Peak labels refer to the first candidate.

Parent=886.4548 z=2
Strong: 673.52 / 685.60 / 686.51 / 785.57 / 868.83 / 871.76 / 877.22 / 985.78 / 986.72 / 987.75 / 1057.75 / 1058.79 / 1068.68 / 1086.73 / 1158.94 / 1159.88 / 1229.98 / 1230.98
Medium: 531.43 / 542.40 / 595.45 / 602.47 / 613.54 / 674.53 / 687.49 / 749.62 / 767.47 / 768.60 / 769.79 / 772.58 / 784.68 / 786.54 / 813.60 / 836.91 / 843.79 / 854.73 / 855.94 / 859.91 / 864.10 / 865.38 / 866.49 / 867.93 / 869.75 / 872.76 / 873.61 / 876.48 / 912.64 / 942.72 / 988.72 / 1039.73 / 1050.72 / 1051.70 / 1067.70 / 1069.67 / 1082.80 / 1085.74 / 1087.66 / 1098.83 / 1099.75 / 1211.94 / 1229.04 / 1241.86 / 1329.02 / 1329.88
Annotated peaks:
* 531.43 = y5
* 602.47 = y6
* 673.52 = y7
* 674.53 = y7 isotope
* 772.58 = y8
* 1241.86 = b14
Call: TNSGNSLGVVAVAASPDGR - fairly confident, 90%
Modified residues: none | Monoisotopic mass: 1770.8860 Da | Precursor mass error: +5.1 ppm | Intensity explained: 7% | Bonds covered: 4 of 18 | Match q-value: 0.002 | Observed mass: 1770.895 Da | Residues the ladder does not order: T1-A11, S15-R19

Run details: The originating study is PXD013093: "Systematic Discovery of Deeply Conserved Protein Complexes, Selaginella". The sample under study is from Selaginella moellendorffii. Conditions of this sample: run type: fraction series; material: green tissue; extract: native protein extract, size exclusion chromatography; fraction: SEC fraction 06. Proteins were proteolysed with trypsin. Recorded on Orbitrap Fusion Lumos. The fragment scans are low resolution (about ±0.5 m/z).